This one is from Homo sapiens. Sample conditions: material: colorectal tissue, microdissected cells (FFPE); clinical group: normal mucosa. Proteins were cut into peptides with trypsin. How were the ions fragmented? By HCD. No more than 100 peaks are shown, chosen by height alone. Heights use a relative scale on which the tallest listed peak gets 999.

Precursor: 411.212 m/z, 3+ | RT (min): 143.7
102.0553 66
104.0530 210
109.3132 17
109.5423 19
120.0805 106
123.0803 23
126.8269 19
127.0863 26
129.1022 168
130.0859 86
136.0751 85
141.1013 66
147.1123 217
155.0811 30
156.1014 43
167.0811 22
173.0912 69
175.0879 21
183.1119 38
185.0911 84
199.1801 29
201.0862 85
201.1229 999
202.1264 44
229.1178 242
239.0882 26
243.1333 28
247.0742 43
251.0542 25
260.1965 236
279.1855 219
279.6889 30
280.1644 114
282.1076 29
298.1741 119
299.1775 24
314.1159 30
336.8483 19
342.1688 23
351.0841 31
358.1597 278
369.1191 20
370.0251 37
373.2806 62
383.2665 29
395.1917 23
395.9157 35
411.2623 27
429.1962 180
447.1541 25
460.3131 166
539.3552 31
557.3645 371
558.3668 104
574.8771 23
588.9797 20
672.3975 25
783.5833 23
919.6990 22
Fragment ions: 102.0553 imm. E, 104.0530 imm. M, 129.1022 y1-H2O+, 130.0859 y1-NH3+, 147.1123 y1+, 167.0811 internal-PS-H2O, 173.0912 internal-EA-CO, 185.0911 internal-PS, 201.0862 internal-EA, 201.1229 a2+, 202.1264 a2+ 13C, 229.1178 b2+, 243.1333 internal-IE, 247.0742 internal-MD, 260.1965 y2+, 279.1855 y5++, 279.6889 y5++ 13C, 280.1644 internal-PSI-H2O, 298.1741 internal-PSI, 299.1775 internal-PSI 13C, 358.1597 b3+, 373.2806 y3+, 411.2623 internal-PSIL, 429.1962 b4+, 447.1541 internal-EAMD, 460.3131 y4+, 539.3552 y5-H2O+, 557.3645 y5+, 558.3668 y5+ 13C, 672.3975 y6+
Candidates, best first:
1. DIEAMDPSILK (0.99)
Chemical formula: C53H90N12O19S
Explained intensity: 82%
Bonds covered: 9 of 10
Organism: Homo sapiens